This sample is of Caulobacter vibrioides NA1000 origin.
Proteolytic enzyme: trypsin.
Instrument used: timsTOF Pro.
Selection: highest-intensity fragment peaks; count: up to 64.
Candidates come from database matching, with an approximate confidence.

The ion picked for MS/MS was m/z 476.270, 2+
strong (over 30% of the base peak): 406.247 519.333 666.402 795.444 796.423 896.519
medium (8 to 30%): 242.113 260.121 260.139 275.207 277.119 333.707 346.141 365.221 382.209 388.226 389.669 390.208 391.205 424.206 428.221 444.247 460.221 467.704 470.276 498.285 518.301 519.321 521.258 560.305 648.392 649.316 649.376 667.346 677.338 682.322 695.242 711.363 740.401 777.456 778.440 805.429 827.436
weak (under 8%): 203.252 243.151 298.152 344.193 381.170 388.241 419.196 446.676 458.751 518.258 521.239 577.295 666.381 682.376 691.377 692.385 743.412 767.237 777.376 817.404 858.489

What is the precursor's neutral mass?
950.525 Da, calculated as (m/z − 1.00728) × 2.

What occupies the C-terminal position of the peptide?
Lysine, symbol K.

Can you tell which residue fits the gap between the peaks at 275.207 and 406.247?
The difference is 131.040, which corresponds to methionine (M), residue mass 131.040.

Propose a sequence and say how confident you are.
1. GVEFLMKK (0.99)

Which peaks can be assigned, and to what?
275.207 -> y2, 406.247 -> y3, 519.333 -> y4, 666.402 -> y5, 333.707 -> y5²⁺, 795.444 -> y6, 677.338 -> b6, 805.429 -> b7, 388.241 -> y3-H2O, 649.376 -> y5-NH3

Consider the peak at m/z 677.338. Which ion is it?
mz=677.338; ion=b6; description=the first 6 residues (GVEFLM), charge 1+

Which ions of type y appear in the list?
y2, y3, y4, y5 and y6.

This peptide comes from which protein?
Dihydrolipoyl dehydrogenase (CCNA_00346, A0A0H3C3C8), residues 98 to 105.

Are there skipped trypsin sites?
Missed after K7; count 1.